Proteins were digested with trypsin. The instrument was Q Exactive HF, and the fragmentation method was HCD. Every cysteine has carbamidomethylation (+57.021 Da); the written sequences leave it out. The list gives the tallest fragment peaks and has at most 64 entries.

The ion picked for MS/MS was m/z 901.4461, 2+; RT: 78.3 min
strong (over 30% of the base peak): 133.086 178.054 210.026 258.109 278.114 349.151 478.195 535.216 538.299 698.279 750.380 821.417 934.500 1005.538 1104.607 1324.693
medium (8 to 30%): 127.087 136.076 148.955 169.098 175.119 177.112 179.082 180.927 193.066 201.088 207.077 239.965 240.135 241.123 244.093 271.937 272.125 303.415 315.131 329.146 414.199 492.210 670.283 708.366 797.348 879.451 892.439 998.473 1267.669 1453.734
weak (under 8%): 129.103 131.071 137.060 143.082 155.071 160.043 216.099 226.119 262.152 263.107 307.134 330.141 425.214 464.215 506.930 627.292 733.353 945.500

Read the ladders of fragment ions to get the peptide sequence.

Neutral precursor mass: 1800.878 Da, from m/z 901.4461 at charge 2+.

With water plus a proton (19.018) as the starting point, the y ladder from the C-terminus reads:
y1 175.119: +156.101 = R
y2 262.152: +87.033 = S
y3 425.214: +163.062 = Y
y4 538.299: +113.085 = L/I
y6 750.380: +212.081 = a gap that could be D + P
y7 821.417: +71.037 = A
y8 934.500: +113.083 = L/I
y9 1005.538: +71.038 = A
y10 1104.607: +99.069 = V
y11 1267.669: +163.062 = Y
y12 1324.693: +57.024 = G
y13 1453.734: +129.041 = E
The last y ion falls 348.15 short of MH+, which corresponds to an unread stretch

We read the b series from the N-terminus, starting from a proton (1.007):
b1 207.077: +206.070 = Y with the terminal +43.01
b2 278.114: +71.037 = A
b3 349.151: +71.037 = A
b4 478.195: +129.044 = E
b5 535.216: +57.021 = G
b6 698.279: +163.063 = Y
b7 797.348: +99.069 = V

These singly charged ions give only part of the sequence: [+43.0058]-YAAEGYVALA[212.081 Da]LYSR. L is written for L/I.

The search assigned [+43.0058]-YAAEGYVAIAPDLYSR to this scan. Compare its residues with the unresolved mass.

PD weighs 212.080, for the gap of 212.081.
Total: 1800.868 Da calculated, 1800.878 Da from the precursor.

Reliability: 0.90
Peak assignments: immonium Y 136.076; AA internal 143.082; AP internal 169.098; y1 175.119; a1 179.082; AE internal 201.088; b1 207.077; AEG internal 258.109; y2 262.152; AAE internal 272.125; b2 278.114; AAEG internal 329.146; b3 349.151; y3 425.214; b4 478.195; b5 535.216; y4 538.299; a6 670.283; b6 698.279; y6-NH3 733.353; y6 750.380; b7 797.348; y7 821.417; precursor-H2O^2 892.439; y8 934.500; y9 1005.538; y10 1104.607; y11 1267.669; y12 1324.693; y13 1453.734